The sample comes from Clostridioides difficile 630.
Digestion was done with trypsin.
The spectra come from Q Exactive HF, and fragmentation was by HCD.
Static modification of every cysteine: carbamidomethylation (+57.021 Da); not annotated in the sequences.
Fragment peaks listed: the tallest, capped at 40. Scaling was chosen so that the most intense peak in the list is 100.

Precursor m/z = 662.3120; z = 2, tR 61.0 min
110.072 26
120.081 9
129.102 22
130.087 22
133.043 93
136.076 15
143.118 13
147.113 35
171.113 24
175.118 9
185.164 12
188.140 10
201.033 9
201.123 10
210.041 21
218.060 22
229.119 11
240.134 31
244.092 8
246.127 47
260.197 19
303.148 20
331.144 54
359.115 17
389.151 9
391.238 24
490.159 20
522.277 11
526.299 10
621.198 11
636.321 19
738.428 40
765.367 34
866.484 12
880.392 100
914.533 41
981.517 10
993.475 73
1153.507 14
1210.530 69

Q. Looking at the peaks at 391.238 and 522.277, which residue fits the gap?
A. Measured gap 131.039 versus residue mass 131.040: a match to methionine (M).

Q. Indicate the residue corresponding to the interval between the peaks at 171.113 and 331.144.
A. Delta = 160.031; match: cysteine (C) with carbamidomethylation (residue mass 160.031).

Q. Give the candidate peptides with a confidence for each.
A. IGCLDENMMIK (0.99)

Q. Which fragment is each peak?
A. 147.113 is y1, 260.197 is y2, 391.238 is y3, 522.277 is y4, 636.321 is y5, 765.367 is y6, 880.392 is y7, 993.475 is y8, 1153.507 is y9, 1210.530 is y10, 171.113 is b2, 331.144 is b3, 129.102 is y1-H2O, 130.087 is y1-NH3, 143.118 is a2, 303.148 is a3, 201.123 is internal LD-CO, 218.060 is internal GC, 229.119 is internal LD, 244.092 is internal EN, 389.151 is internal CLD, 490.159 is internal DENM, 133.043 is imm(C(cam))

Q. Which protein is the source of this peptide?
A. mRNA interferase (EndoA, Q180V9), residues 96 to 106.

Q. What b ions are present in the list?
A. b2 and b3.

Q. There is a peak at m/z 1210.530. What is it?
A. m/z 1210.530 is due to y10, that is, the last 10 residues (GCLDENMMIK), charge 1+.

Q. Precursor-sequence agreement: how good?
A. Using the theoretical m/z of 662.3089, one obtains an error of +4.7 ppm.